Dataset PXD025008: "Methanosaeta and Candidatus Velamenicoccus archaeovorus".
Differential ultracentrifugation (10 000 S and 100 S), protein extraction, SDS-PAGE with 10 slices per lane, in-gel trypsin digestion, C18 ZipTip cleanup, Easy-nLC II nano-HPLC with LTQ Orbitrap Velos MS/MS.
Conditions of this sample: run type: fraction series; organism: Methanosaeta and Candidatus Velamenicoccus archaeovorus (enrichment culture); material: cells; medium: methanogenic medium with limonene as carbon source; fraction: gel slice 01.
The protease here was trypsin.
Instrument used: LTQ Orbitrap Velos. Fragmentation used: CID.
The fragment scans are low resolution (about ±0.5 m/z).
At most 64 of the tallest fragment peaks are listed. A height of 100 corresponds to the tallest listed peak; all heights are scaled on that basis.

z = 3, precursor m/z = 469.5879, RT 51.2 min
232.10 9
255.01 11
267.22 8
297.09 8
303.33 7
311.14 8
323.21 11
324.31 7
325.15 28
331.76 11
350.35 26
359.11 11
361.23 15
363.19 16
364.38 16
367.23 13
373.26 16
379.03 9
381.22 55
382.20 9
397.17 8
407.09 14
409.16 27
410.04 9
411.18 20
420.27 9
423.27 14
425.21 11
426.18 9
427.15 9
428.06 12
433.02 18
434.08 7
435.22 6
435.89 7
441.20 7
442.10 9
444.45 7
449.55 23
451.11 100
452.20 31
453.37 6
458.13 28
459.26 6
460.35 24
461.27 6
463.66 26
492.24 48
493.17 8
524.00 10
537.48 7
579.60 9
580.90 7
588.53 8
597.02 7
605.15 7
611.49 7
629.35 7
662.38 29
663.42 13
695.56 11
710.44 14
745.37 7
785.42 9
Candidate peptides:
1) QFKEIVGLMEGR	0.99
Calculated mass: 1405.7388 Da; Precursor mass error: +2.2 ppm; Intensity explained: 26%; Bonds covered: 7 of 11; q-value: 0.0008; Precursor neutral mass: 1405.742 Da; Residues the ladder does not order: Q1-E4, G11-R12
Labelled peaks: 232.10 is y2, 267.22 is b4^2, 303.33 is y5^2, 331.76 is y6^2, 361.23 is y3, 373.26 is b6^2, 381.22 is y7^2, 492.24 is y4, 493.17 is y4 M+1, 524.00 is b9^2, 588.53 is b10^2, 629.35 is b5-NH3, 662.38 is y6, 663.42 is y6 M+1, 745.37 is b6